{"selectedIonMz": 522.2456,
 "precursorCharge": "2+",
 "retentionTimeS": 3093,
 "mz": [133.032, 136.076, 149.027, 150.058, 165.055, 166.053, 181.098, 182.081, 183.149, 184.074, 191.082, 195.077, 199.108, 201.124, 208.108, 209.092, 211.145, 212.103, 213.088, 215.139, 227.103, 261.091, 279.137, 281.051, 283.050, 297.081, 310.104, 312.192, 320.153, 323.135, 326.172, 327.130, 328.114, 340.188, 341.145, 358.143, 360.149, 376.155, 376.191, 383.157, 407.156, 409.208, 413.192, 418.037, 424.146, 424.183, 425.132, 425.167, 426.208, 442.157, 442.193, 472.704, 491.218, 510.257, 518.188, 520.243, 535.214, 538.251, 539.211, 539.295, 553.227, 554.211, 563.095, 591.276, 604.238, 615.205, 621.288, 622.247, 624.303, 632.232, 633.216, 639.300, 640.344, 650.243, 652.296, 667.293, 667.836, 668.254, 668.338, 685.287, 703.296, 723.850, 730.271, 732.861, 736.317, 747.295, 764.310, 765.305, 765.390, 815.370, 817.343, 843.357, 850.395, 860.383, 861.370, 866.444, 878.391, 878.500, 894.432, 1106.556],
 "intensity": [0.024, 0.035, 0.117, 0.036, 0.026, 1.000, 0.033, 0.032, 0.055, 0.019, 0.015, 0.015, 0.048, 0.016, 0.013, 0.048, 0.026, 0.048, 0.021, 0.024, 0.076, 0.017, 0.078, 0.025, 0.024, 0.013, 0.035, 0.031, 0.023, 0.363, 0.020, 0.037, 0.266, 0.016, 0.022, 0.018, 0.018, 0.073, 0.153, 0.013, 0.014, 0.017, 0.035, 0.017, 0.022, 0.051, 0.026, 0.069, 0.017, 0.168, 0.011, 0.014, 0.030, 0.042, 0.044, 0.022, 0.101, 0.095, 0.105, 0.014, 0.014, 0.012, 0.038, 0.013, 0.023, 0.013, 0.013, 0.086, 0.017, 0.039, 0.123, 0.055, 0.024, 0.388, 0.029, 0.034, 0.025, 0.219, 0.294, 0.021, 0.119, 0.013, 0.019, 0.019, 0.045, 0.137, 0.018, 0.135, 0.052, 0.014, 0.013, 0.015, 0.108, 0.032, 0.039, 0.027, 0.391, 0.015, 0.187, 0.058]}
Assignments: 150.058 is y1 | 261.091 is y2-H2O | 358.143 is y3-H2O | 376.155 is y3 | 426.208 is b4 | 539.295 is b5 | 640.344 is a6 | 668.338 is b6 | 765.390 is b7 | 894.432 is b8
ID: GPDRLEPEM [90%]
Modifications: none | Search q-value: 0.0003 | Precursor neutral mass: 1042.477 Da | Order not fixed by the main ion series: G1-R4
Probably co-isolated: EPNPDDPLM(ox), 2+, precursor 522.22. Ions: 166.053 is y1 | 227.103 is b2 | 279.137 is y2 | 341.145 is b3 | 376.191 is y3 | 491.218 is y4 | 553.227 is b5 | 668.254 is b6 | 703.296 is y6 | 765.305 is b7 | 817.343 is y7 | 878.391 is b8

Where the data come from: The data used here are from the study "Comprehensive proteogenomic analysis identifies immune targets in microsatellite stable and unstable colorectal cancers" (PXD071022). The sample derives from Homo sapiens. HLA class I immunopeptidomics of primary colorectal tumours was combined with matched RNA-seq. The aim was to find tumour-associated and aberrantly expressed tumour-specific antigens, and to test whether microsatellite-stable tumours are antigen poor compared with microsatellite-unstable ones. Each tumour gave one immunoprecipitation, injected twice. Sample details: material: primary tumor tissue (rectum); clinical group: rectum adenocarcinoma; extract: HLA class I peptides (W6/32 immunoprecipitation). Digestion: none; peptides measured without protease treatment. Tandem mass spectra were obtained on Orbitrap Ascend.